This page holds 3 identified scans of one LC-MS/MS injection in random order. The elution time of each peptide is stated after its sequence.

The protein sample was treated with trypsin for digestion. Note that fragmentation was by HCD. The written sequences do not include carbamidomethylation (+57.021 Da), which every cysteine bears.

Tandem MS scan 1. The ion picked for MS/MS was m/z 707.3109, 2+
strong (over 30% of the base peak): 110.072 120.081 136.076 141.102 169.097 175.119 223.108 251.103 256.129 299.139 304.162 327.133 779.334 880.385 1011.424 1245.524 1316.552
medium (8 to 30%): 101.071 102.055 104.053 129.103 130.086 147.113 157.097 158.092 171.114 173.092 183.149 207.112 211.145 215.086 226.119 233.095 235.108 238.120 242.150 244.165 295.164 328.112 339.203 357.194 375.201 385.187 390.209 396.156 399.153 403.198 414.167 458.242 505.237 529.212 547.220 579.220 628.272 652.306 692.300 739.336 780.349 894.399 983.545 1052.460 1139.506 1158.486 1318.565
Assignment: PASFMTSICDER
Reliability: 99%
Not ruled out: n/a
Explained peaks: [(102.055, "imm E"), (104.053, "imm M"), (120.081, "imm F"), (141.102, "a2"), (158.092, "y1-17"), (169.097, "b2"), (175.119, "y1"), (207.112, "internal-SF-28"), (215.086, "internal-MT-18"), (233.095, "internal-MT"), (235.108, "internal-SF"), (238.120, "b3-18"), (256.129, "b3"), (304.162, "y2"), (375.201, "a4"), (385.187, "b4-18"), (403.198, "b4"), (579.220, "y4"), (692.300, "y5"), (779.334, "y6"), (880.385, "y7"), (1011.424, "y8"), (1158.486, "y9"), (1245.524, "y10"), (1316.552, "y11")]
Elution time: 42.4 minutes

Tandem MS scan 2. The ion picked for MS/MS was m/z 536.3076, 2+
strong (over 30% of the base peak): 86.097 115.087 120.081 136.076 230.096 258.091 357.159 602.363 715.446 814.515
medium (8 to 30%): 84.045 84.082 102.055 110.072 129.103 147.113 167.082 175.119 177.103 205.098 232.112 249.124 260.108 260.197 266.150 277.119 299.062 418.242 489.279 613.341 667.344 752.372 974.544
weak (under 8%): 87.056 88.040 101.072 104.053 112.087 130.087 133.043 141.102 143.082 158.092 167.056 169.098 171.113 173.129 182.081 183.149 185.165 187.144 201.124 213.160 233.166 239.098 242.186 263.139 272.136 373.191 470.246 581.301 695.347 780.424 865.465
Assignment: PCVIISLNR
Reliability: 90%
Not ruled out: n/a
Explained peaks: [(86.097, "imm L/I"), (87.056, "imm N"), (112.087, "imm R-17"), (133.043, "imm C(cam)"), (158.092, "y1-17"), (173.129, "internal-IS-28"), (175.119, "y1"), (185.165, "internal-VI-28"), (201.124, "internal-IS"), (213.160, "internal-VI"), (230.096, "a2"), (232.112, "internal-CV-28"), (258.091, "b2"), (260.108, "internal-CV"), (272.136, "y2-17"), (357.159, "b3"), (373.191, "internal-CVI"), (470.246, "b4"), (489.279, "y4"), (602.363, "y5"), (715.446, "y6"), (814.515, "y7"), (974.544, "y8")]
Elution time: 40.2 minutes

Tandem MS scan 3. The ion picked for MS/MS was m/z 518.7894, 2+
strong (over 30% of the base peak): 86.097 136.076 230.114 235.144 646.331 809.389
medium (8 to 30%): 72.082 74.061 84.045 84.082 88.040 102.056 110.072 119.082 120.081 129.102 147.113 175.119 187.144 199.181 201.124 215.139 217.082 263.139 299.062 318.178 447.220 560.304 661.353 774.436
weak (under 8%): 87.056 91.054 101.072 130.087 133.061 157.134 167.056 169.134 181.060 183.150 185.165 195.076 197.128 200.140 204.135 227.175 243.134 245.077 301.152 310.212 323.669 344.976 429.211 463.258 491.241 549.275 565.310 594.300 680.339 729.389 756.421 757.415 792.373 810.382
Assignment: YVLTLENGK
Reliability: 99%
Not ruled out: n/a
Explained peaks: [(72.082, "imm V"), (74.061, "imm T"), (84.045, "imm E-18"), (84.082, "imm K-17"), (86.097, "imm L/I"), (87.056, "imm N"), (102.056, "imm E"), (129.102, "y1-18"), (130.087, "y1-17"), (136.076, "imm Y"), (147.113, "y1"), (187.144, "internal-LT-28"), (197.128, "internal-LT-18"), (204.135, "y2"), (215.139, "internal-LT"), (235.144, "a2"), (243.134, "internal-LE"), (263.139, "b2"), (301.152, "y3-17"), (318.178, "y3"), (429.211, "y4-18"), (447.220, "y4"), (560.304, "y5"), (661.353, "y6"), (756.421, "y7-18"), (757.415, "y7-17"), (774.436, "y7")]
Elution time: 33.2 minutes